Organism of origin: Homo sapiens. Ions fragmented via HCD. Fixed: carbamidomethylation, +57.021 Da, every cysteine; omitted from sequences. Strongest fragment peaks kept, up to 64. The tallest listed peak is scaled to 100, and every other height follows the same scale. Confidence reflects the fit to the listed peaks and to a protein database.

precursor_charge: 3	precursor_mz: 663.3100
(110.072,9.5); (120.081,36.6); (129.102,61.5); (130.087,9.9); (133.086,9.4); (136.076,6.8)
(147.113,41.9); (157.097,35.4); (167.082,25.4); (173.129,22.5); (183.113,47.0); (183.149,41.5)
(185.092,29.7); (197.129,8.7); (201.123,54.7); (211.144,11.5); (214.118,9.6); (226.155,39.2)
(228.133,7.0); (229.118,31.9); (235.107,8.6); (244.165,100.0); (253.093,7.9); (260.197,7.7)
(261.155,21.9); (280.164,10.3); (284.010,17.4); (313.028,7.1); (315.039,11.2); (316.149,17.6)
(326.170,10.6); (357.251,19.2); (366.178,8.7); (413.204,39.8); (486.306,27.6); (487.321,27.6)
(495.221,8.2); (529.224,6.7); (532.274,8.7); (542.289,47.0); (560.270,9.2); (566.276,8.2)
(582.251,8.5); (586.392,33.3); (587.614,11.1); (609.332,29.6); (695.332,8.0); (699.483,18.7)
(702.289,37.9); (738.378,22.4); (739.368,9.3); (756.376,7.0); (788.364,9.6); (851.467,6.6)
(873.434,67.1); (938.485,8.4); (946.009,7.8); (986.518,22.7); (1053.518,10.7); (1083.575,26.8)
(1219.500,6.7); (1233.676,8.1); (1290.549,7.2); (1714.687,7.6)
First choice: LDPSLDFM[+15.9949]DSLEHDIPK
Match probability: 0.90
Chemical formula: C87H134N20O31S; Error: -8.2 ppm; Share of listed intensity explained: 44%; Cleavages seen: 11 of 16
Assigned peaks: 244.165 [y(2)]; 129.102 [y(1)-H2O]; 201.123 [a(2)]; 147.113 [y(1)]; 413.204 [b(4)]; 226.155 [y(2)-H2O]; 120.081 [immonium F]; 229.118 [b(2)]; 609.332 [y(5)]; 738.378 [y(6)]; 357.251 [y(3)]; 316.149 [int(SLD)]; 1053.518 [y(9)]; 326.170 [b(3)]; 130.087 [y(1)-NH3]; 788.364 [y(13)++]; 110.072 [immonium H]; 560.270 [int(PSLDF)]; 366.178 [int(HDI)]; 938.485 [y(8)]; 495.221 [int(LEHD)]; 756.376 [y(13)-CH4SO++]; 851.467 [y(7)]
Looks chimeric with: VNEGEKVFEEEIVVQIK (3+, m/z 663.69): 214.118 [b(2)]; 260.197 [y(2)]; 487.321 [y(4)]; 529.224 [b(5)]; 586.392 [y(5)]; 1233.676 [y(10)]